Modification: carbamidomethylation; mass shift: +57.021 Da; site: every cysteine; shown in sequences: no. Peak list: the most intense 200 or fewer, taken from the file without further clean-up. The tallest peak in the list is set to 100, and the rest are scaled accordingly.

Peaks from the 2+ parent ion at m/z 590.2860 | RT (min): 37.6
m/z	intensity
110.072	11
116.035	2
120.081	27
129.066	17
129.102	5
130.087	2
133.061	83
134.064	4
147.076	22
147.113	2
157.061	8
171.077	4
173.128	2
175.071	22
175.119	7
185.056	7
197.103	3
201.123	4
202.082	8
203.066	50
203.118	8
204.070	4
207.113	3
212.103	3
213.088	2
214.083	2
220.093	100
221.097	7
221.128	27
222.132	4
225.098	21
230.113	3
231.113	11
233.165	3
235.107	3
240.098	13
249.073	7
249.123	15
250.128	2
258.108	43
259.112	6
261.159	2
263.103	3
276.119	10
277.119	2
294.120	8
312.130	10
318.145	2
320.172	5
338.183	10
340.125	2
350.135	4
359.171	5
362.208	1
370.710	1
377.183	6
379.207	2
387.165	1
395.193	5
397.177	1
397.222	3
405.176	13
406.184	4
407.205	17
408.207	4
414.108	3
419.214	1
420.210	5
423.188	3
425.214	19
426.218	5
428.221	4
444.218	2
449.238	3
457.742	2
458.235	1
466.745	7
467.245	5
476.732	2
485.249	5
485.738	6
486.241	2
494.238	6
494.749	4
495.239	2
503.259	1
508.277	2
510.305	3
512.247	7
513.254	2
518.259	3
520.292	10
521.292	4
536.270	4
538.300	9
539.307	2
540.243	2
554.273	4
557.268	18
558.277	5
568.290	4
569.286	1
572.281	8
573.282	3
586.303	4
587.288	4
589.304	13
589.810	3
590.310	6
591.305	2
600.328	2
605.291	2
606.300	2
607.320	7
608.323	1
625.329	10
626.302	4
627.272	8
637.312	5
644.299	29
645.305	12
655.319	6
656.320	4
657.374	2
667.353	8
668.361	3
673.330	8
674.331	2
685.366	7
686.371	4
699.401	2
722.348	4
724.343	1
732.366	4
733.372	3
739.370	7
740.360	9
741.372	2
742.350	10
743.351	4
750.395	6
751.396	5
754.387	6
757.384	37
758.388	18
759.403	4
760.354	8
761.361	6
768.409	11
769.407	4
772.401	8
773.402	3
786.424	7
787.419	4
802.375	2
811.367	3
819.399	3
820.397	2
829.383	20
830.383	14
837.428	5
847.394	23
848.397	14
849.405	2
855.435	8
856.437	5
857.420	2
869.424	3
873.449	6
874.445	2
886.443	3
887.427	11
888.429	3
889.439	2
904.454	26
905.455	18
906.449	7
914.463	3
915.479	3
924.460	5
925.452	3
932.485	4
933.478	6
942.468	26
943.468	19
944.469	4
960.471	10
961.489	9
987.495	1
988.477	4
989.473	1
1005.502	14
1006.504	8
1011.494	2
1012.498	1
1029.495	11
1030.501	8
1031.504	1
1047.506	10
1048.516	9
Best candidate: SSTFLSHSISN 0.99
Chemical formula: C50H78N14O19
Observed mass: 1178.557 Da
Fragment matches:
* 133.061 = y_1
* 220.093 = y_2
* 420.210 = y_4
* 557.268 = y_5
* 644.299 = y_6
* 757.384 = y_7
* 904.454 = y_8
* 1005.502 = y_9
* 503.259 = y_9²⁺
* 175.071 = b_2
* 276.119 = b_3
* 423.188 = b_4
* 536.270 = b_5
* 847.394 = b_8
* 960.471 = b_9
* 1047.506 = b_10
* 116.035 = y_1-NH3
* 202.082 = y_2-H2O
* 203.066 = y_2-NH3
* 540.243 = y_5-NH3
* 627.272 = y_6-NH3
* 739.370 = y_7-H2O
* 740.360 = y_7-NH3
* 886.443 = y_8-H2O
* 887.427 = y_8-NH3
* 444.218 = y_8-NH3²⁺
* 987.495 = y_9-H2O
* 988.477 = y_9-NH3
* 157.061 = b_2-H2O
* 258.108 = b_3-H2O
* 405.176 = b_4-H2O
* 518.259 = b_5-H2O
* 605.291 = b_6-H2O
* 742.350 = b_7-H2O
* 829.383 = b_8-H2O
* 942.468 = b_9-H2O
* 1029.495 = b_10-H2O
* 147.076 = a_2
* 395.193 = a_4
* 508.277 = a_5
* 819.399 = a_8
* 932.485 = a_9
* 173.128 = int. LS-CO
* 197.103 = int. SH-CO
* 201.123 = int. LS
* 221.128 = int. TF-CO
* 225.098 = int. SH
* 231.113 = int. TF-H2O
* 233.165 = int. FL-CO
* 249.123 = int. TF
* 261.159 = int. FL
* 294.120 = int. SHS-H2O
* 312.130 = int. SHS
* 320.172 = int. LSH-H2O
* 338.183 = int. LSH
* 362.208 = int. TFL
* 425.214 = int. LSHS
* 449.238 = int. STFL
* 485.249 = int. FLSH
* 110.072 = imm H
* 120.081 = imm F
* 134.064 = y_1+i
* 204.070 = y_2-NH3+i
* 221.097 = y_2+i
* 222.132 = int. TF-CO+i
* 250.128 = int. TF+i
* 259.112 = b_3-H2O+i
* 426.218 = int. LSHS+i
* 558.277 = y_5+i
* 645.305 = y_6+i
* 743.351 = b_7-H2O+i
* 758.388 = y_7+i
* 820.397 = a_8+i
* 830.383 = b_8-H2O+i
* 848.397 = b_8+i
* 849.405 = b_8+2i
* 888.429 = y_8-NH3+i
* 889.439 = y_8-NH3+2i
* 905.455 = y_8+i
* 943.468 = b_9-H2O+i
* 944.469 = b_9-H2O+2i
* 989.473 = y_9-NH3+i
* 1006.504 = y_9+i
* 1030.501 = b_10-H2O+i
* 1031.504 = b_10-H2O+2i
* 1048.516 = b_10+i

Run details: The sample is from Homo sapiens. The method of fragmentation was HCD.